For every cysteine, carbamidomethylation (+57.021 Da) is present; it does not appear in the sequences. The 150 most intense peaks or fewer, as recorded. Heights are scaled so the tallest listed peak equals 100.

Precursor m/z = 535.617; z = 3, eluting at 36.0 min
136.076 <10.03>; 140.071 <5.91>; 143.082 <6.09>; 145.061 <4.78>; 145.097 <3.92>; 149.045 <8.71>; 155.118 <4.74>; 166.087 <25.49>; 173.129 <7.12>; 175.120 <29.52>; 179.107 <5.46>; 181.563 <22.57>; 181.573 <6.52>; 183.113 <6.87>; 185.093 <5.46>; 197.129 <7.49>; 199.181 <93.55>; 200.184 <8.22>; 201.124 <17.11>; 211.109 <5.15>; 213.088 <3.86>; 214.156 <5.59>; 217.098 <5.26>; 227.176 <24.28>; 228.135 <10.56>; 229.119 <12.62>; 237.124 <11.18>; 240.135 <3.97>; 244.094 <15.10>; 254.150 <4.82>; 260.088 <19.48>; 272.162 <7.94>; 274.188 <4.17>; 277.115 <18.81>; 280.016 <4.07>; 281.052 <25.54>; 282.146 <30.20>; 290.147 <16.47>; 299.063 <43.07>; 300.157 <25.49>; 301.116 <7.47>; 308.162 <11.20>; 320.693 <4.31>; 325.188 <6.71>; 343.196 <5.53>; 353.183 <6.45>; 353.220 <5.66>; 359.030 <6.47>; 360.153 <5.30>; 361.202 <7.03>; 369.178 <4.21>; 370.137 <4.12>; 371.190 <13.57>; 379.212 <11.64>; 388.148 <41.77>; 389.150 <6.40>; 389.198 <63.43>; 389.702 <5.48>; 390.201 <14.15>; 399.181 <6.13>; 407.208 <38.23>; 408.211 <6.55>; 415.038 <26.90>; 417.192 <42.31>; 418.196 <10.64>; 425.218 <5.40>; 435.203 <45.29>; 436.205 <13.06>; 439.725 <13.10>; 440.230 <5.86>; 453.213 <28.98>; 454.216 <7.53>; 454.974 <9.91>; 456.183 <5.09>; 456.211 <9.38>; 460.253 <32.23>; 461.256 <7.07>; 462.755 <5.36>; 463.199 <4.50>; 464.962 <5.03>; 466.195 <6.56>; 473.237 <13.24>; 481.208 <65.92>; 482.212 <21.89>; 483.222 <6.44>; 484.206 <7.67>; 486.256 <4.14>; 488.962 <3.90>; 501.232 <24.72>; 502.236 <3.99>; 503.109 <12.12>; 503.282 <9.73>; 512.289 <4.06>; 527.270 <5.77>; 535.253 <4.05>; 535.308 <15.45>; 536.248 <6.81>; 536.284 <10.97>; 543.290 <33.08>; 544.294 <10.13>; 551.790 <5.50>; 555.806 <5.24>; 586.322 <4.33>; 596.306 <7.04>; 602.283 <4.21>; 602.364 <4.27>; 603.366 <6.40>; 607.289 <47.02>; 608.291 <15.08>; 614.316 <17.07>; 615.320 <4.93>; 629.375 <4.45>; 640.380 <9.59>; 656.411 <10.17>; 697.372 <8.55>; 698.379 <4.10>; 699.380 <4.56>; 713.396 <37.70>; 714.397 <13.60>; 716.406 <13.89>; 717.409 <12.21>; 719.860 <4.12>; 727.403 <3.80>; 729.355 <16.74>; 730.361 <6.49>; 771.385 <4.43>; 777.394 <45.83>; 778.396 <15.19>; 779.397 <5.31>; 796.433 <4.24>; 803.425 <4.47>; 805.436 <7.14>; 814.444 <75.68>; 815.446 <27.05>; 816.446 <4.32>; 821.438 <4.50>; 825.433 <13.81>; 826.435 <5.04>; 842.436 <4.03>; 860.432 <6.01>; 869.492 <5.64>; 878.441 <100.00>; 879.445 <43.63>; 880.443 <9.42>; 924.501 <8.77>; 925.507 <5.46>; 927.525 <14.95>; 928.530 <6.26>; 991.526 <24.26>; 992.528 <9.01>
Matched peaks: 175.120 y1 | 199.181 a2 | 200.184 a2 iso1 | 227.176 b2 | 260.088 SGD internal | 290.147 y2 | 301.116 GDQ internal | 325.188 QIT-H2O internal | 343.196 QIT internal | 353.220 b4-H2O | 388.148 SGDQ internal | 389.150 SGDQ internal iso1 | 389.198 y5 2+ | 389.702 y5 2+ iso1 | 439.725 y6 2+ | 440.230 y6 2+ iso1 | 460.253 y3 | 461.256 y3 iso1 | 486.256 b5 | 543.290 y4-CH4SO | 544.294 y4-CH4SO iso1 | 586.322 a6 | 596.306 b6-H2O | 607.289 y4 | 608.291 y4 iso1 | 614.316 b6 | 615.320 b6 iso1 | 713.396 y5-CH4SO | 714.397 y5-CH4SO iso1 | 727.403 b7 | 777.394 y5 | 778.396 y5 iso1 | 779.397 y5 iso2 | 814.444 y6-CH4SO | 815.446 y6-CH4SO iso1 | 816.446 y6-CH4SO iso2 | 860.432 y6-H2O | 878.441 y6 | 879.445 y6 iso1 | 880.443 y6 iso2 | 927.525 y7-CH4SO | 928.530 y7-CH4SO iso1 | 991.526 y7 | 992.528 y7 iso1
Peptide call: IISGDQITK[+42.0106]M[+15.9949]K[+42.0106]DR
Certainty: high, 90%
Modified residues: acetylation on K9, oxidation on M10 and acetylation on K11
Calculated monoisotopic mass: 1603.8240 Da
Explained intensity: 46%
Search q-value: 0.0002
Source protein: 26S proteasome regulatory subunit RPN9 (RPN9, Q04062)
Species: Saccharomyces cerevisiae
Neutral mass: 1603.829 Da
Order taken from the database: S3-D5

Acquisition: The origin of the sample is Saccharomyces cerevisiae. The study measures how much alanine is wrongly incorporated into yeast proteins when cells express one of 57 alanine tRNAs with altered anticodons. Each strain carries a single-copy plasmid with one tRNA variant under doxycycline induction, and the proteome is analysed by LC-MS/MS to detect substitutions of the codon-specified amino acid by alanine. Sample details: material: cells; medium: medium lacking leucine and uracil. The peptides come from proteins digested with trypsin. MS2 spectra: HCD, acquired on Orbitrap Eclipse.